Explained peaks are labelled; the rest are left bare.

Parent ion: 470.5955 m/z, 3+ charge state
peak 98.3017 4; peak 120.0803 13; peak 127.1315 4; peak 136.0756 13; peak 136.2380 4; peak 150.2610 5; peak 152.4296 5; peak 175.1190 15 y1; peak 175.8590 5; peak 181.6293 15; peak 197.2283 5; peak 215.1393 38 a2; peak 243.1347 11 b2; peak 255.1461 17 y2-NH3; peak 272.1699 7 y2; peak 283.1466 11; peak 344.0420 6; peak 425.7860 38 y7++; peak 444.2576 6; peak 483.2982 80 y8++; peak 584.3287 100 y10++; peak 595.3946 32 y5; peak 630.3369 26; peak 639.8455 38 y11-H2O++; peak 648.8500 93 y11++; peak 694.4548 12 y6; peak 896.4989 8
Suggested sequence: IESDDRVPLLPR
Est. probability: 0.99
Other candidates: none close
Modifications: none | Chemical formula: C61H104N18O20 | Error: -2.0 ppm | Bond coverage: 8 of 11 | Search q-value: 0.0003 | Neutral mass: 1408.765 Da | Order not shown by the fragments: S3-D4, P8-L10

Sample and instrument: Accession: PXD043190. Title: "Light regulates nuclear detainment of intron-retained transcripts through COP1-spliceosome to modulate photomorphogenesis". Sample from Arabidopsis thaliana. Sample conditions: genotype: DCS2 overexpression (YFP tag); treatment: immunoprecipitation bait DCS2 (YFP tag). The enzyme used for digestion was trypsin. Acquisition details: instrument Orbitrap Fusion, fragmentation HCD.